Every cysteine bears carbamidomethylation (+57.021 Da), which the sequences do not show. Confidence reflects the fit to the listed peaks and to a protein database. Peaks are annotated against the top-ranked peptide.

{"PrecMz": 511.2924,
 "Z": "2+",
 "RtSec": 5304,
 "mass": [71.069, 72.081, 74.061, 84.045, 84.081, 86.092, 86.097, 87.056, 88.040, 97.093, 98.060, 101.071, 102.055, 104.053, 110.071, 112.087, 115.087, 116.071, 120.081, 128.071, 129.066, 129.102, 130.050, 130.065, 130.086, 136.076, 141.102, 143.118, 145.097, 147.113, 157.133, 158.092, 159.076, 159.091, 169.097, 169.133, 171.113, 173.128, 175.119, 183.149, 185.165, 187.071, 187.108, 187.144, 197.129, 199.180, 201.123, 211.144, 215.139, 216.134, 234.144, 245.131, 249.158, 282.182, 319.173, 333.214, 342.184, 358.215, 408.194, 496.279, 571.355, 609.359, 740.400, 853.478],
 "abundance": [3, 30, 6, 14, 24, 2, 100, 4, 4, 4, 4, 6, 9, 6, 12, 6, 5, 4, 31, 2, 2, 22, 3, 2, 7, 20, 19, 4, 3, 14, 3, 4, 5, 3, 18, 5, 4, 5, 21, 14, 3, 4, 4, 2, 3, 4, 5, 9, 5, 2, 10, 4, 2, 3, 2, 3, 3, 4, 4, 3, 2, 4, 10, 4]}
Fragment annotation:
ion	m/z
y1 +K	147.113
y2 +S	234.144
y3 +V	333.214
y4 +Y	496.279
y5 +L	609.359
y6 +M	740.400
y7 +L	853.478
b2 +AP	169.097
b3 +L	282.182
y1-H2O	129.102
y1-NH3	130.086
y2-H2O	216.134
a2	141.102
internal-PL-CO	183.149
internal-VS	187.108
internal-PL	211.144
internal-LM	245.131
internal-PLM	342.184
internal-LML	358.215
internal-MLY	408.194
Imm-V	72.081
Imm-K-NH3	84.081
Imm-L/I	86.097
Imm-M	104.053
Imm-Y	136.076
Possible identities:
#1 APLMLYVSK, probability 0.99
Modifications: none | Molecular formula: C48H80N10O12S | Theoretical neutral mass: 1020.5678 Da | Matched intensity: 62% | Cleavages seen: 7 of 8 | Measured neutral mass: 1020.570 Da | Order taken from the database: A1-P2

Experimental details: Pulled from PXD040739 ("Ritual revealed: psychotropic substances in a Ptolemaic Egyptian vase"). Enzyme used for proteolysis: trypsin. Peptides were fragmented with HCD and the spectra were recorded on Q Exactive Plus.